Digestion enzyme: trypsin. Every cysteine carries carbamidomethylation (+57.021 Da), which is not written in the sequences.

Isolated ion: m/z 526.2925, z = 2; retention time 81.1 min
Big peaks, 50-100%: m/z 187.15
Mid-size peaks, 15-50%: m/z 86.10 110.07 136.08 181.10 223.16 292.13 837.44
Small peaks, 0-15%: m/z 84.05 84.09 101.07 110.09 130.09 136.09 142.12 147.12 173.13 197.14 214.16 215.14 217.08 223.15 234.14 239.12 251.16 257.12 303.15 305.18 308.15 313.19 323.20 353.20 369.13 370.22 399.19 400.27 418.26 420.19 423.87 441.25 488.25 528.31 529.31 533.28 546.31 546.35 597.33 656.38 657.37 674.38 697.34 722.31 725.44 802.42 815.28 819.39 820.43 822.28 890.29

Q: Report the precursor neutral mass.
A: Evaluating 2 × (m/z − 1.00728) gives 1050.570 Da.

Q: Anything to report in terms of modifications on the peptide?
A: No modification to report.

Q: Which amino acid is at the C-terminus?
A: K, lysine.

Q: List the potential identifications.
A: TIYQQLASK
Confidence: 0.99

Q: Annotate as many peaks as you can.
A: 187.15 a2, 136.08 immonium Y, 837.44 y7, 305.18 y3, 215.14 b2, 234.14 y2, 418.26 y4, 313.19 internal QLA, 674.38 y6, 130.09 y1-NH3, 546.31 y5, 528.31 y5-H2O, 488.25 b4-H2O

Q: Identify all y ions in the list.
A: y2, y3, y4, y5, y6 and y7.

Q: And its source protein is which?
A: type II site-specific deoxyribonuclease (A0A6F8E8H4, Helicobacter pylori), residues 273 to 281; the same sequence is also encoded elsewhere (other genes: 22).

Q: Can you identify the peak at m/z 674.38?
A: The annotation at m/z 674.38 is y6, which stands for the last 6 residues (QQLASK), charge 1+.

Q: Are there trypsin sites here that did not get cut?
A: No.